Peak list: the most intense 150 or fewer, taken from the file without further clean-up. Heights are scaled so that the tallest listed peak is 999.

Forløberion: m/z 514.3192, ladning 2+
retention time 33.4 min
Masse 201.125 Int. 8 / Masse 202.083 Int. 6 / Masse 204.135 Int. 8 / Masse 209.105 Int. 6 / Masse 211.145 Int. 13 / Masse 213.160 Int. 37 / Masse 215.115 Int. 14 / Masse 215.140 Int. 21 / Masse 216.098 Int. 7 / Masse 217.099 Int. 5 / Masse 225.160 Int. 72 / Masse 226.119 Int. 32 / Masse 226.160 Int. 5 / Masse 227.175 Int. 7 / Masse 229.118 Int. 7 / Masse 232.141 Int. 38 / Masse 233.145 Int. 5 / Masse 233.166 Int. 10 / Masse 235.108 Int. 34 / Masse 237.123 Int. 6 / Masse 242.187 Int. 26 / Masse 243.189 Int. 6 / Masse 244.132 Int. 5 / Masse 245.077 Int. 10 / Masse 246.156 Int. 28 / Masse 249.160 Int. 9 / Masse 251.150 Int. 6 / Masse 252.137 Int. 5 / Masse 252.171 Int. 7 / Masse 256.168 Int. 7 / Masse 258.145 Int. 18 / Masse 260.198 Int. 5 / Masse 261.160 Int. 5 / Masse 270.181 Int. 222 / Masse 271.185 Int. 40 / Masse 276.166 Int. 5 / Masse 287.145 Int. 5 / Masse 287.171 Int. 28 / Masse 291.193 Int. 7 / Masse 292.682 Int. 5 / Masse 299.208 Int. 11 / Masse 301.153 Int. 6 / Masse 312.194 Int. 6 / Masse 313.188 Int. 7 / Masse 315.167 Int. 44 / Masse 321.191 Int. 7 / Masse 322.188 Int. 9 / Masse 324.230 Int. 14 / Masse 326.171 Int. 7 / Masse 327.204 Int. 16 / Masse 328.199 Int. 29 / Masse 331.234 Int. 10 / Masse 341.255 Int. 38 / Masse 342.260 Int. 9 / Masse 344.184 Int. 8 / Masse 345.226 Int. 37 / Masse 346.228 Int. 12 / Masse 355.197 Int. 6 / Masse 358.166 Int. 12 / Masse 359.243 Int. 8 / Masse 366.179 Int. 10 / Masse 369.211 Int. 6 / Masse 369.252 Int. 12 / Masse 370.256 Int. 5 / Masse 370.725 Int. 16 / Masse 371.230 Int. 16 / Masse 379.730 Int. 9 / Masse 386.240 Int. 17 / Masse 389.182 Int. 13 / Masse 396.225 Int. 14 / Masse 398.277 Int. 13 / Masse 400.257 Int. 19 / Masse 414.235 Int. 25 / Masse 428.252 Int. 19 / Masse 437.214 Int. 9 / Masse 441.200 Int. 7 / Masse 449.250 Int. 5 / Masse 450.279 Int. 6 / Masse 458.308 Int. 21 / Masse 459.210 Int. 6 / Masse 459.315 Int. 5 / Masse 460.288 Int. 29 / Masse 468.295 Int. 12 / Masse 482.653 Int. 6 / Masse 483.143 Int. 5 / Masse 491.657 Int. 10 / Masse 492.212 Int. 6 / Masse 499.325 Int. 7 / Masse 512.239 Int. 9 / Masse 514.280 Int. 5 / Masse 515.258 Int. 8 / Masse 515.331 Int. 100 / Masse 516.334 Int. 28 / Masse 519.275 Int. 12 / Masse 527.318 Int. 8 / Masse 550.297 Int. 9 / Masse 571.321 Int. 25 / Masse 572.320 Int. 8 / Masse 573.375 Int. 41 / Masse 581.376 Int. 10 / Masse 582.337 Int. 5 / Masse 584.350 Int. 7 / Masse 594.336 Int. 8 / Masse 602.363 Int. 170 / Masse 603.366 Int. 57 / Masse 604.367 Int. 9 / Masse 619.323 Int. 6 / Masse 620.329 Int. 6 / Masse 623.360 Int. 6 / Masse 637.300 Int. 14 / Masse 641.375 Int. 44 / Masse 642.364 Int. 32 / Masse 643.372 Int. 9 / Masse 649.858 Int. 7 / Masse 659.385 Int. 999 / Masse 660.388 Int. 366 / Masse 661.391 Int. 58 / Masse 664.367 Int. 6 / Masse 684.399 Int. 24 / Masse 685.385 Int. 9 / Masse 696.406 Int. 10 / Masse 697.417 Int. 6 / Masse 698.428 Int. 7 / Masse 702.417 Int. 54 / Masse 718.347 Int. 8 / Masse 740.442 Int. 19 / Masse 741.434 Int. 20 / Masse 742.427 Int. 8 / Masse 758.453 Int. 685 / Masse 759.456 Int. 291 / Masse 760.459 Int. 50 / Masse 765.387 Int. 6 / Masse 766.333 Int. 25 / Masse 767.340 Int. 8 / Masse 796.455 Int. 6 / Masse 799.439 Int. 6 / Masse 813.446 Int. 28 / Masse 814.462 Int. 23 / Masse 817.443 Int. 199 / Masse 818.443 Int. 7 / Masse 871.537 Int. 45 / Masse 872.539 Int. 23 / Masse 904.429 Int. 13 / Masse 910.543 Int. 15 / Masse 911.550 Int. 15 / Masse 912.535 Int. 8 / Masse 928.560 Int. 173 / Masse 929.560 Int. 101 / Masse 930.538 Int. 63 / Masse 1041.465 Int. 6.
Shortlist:
1. VGIVGSGLIGR (confidence 0.99)
Modifications: none; Share of listed intensity explained: 72%; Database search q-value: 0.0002; Taxon: Galleria mellonella; Observed mass: 1026.624 Da; Order taken from the database: S6-G7, G10-R11
Explained peaks: y2 = 232.141 | y3 = 345.226 | y4 = 458.308 | y6 = 602.363 | y7 = 659.385 | y8 = 758.453 | y8²⁺ = 379.730 | y9 = 871.537 | y10 = 928.560 | b3 = 270.181 | b4 = 369.252 | y2-NH3 = 215.115 | y3-NH3 = 328.199 | y6-H2O = 584.350 | y6-H2O²⁺ = 292.682 | y7-H2O = 641.375 | y7-NH3 = 642.364 | y7-H2O²⁺ = 321.191 | y8-H2O = 740.442 | y8-H2O²⁺ = 370.725 | y10-H2O = 910.543 | b3-H2O = 252.171 | a3 = 242.187 | a4 = 341.255 | internal GSG = 202.083 | internal IV = 213.160 | internal VGS-H2O = 226.119 | internal LI = 227.175 | internal VGS = 244.132 | internal SGL = 258.145 | internal VGSG = 301.153 | internal GSGL = 315.167 | internal GIVG = 327.204 | internal SGLI = 371.230 | y2 iso1 = 233.145 | a3 iso1 = 243.189 | b3 iso1 = 271.185 | a4 iso1 = 342.260 | y3 iso1 = 346.228 | b4 iso1 = 370.256 | y4 iso1 = 459.315 | y6 iso1 = 603.366 | y6 iso2 = 604.367 | y7-NH3 iso1 = 643.372 | y7 iso1 = 660.388 | y7 iso2 = 661.391 | y8 iso1 = 759.456 | y8 iso2 = 760.459 | y9 iso1 = 872.539 | y10-H2O iso1 = 911.550 | y10 iso1 = 929.560
Another precursor seems to contribute: KLPQYTLDLHAIK/3 at m/z 513.97, with y2 = 260.198 | y3 = 331.234 | y4 = 468.295 | y5 = 581.376 | y6 = 696.406

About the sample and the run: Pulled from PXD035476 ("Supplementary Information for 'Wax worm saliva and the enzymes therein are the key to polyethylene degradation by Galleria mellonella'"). Sample organism: Galleria mellonella. The study asks whether wax worm (Galleria mellonella larva) saliva and its enzymes oxidize and depolymerize polyethylene. Saliva proteins were profiled by shotgun proteomics, and fractions from size exclusion and ion exchange chromatography were analysed to narrow down candidate oxidases. Enzyme used for proteolysis: trypsin. Which instrument? Q Exactive HF.